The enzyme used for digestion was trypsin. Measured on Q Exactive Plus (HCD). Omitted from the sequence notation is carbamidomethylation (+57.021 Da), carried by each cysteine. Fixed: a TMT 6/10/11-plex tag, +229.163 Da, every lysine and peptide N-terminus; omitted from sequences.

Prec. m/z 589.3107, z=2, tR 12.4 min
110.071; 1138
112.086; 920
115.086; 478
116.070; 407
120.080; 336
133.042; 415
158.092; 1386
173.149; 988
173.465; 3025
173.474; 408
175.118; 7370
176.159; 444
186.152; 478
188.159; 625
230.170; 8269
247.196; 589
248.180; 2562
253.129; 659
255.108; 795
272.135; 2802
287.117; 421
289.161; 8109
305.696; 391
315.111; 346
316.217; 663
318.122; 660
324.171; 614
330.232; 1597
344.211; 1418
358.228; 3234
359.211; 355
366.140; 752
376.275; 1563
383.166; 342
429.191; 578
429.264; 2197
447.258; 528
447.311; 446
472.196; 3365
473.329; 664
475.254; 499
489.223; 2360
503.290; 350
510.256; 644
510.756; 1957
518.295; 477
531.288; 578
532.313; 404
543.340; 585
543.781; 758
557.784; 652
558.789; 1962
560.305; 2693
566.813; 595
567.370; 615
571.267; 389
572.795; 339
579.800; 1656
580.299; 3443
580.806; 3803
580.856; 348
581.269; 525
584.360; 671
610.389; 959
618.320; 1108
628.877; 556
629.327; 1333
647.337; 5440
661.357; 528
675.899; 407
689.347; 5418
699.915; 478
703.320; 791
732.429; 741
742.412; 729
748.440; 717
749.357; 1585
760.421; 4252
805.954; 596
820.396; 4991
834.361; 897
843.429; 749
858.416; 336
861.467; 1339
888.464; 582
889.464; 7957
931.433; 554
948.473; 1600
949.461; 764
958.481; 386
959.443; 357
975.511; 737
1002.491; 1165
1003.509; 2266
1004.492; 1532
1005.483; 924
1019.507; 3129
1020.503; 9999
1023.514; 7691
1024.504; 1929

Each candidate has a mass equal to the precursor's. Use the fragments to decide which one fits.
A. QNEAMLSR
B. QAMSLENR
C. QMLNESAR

B, QAMSLENR.

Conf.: almost certain
Interpreted peaks: 112.086 [imm(R-NH3)], 158.092 [y1-NH3], 175.118 [y1], 230.170 [tag ion], 272.135 [y2-NH3], 289.161 [y2], 330.232 [a1], 358.228 [b1], 429.264 [b2], 531.288 [y4], 532.313 [a3], 560.305 [b3], 618.320 [y5], 629.327 [b4-H2O], 647.337 [b4], 732.429 [a5], 742.412 [b5-H2O], 749.357 [y6], 760.421 [b5], 820.396 [y7], 861.467 [a6], 889.464 [b6], 975.511 [a7], 1003.509 [b7]